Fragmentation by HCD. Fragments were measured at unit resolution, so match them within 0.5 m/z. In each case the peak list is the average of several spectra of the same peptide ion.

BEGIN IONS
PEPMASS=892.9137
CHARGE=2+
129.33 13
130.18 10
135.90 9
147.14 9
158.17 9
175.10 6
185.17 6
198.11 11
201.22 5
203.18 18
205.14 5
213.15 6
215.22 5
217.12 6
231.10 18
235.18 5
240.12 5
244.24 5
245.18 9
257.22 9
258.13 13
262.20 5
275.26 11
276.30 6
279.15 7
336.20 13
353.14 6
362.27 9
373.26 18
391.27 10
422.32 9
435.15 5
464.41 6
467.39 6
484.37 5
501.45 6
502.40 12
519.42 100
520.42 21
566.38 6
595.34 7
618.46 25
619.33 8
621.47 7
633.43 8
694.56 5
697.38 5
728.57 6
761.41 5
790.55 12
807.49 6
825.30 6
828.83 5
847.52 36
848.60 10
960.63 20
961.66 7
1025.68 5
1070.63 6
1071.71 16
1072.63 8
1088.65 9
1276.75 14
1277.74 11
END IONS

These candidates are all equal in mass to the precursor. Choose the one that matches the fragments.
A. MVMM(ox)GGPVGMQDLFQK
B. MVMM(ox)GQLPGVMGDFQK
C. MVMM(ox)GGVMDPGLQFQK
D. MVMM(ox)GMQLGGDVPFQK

D, that is, MVMM(ox)GMQLGGDVPFQK. Matching b and y ions: 7 for A, 10 for B, 7 for C and 15 for D.

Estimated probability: 90%
Next best: MVM(ox)MGMQLGGDVPFQK [5%]
Annotated peaks, taking the likeliest candidate: y1 at 147.14, y2 at 275.26, y3 at 422.32, y4 at 519.42, y5 at 618.46, y7 at 790.55, y8 at 847.52, y9 at 960.63, y10 at 1088.65, y12 at 1276.75, b2 at 231.10, b3 at 362.27, b5 at 566.38, b6 at 697.38, b7 at 825.30, y2-18 at 257.22, y4-18 at 501.45, y4-17 at 502.40, y10-18 at 1070.63, y10-17 at 1071.71, b2-18 at 213.15, b7-18 at 807.49, a2 at 203.18, y4 iso1 at 520.42, y5 iso1 at 619.33, y8 iso1 at 848.60, y9 iso1 at 961.66, y10-17 iso1 at 1072.63, y12 iso1 at 1277.74